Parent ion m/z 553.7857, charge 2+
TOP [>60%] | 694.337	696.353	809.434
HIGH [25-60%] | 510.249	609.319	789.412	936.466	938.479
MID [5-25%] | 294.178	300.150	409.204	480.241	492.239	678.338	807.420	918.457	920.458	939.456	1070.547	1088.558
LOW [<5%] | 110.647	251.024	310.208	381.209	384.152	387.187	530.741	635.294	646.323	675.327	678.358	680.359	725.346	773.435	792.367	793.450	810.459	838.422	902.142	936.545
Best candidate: unidentified
Neutral mass: 1105.557 Da

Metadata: For digestion, trypsin was used. The instrument in this experiment was timsTOF Pro; ions were fragmented by CID.